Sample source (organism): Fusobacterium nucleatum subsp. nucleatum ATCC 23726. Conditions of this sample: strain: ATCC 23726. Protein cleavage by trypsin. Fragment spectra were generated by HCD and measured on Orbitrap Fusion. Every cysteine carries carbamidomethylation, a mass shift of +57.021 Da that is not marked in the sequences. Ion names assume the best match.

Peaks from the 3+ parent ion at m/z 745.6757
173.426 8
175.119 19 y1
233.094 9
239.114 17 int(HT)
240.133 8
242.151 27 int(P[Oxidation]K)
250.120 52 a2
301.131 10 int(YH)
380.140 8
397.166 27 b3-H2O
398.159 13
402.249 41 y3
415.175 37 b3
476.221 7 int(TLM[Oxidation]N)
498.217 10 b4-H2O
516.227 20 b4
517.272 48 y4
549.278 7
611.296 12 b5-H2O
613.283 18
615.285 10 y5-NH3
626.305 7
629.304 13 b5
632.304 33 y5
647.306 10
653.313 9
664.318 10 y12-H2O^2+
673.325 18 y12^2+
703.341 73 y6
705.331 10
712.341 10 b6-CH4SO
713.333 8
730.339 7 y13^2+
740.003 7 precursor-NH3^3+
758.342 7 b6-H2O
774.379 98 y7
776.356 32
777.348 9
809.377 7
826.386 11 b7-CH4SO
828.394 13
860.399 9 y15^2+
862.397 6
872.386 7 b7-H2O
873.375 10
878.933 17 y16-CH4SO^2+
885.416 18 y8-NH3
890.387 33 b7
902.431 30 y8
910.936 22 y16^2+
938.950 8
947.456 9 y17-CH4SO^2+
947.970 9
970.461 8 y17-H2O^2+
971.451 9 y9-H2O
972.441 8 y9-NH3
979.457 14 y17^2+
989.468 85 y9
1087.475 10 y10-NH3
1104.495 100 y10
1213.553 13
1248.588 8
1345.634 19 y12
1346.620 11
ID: NYHTLM[Oxidation]NP[Oxidation]KDSQAADDQVR (leaning, 70%)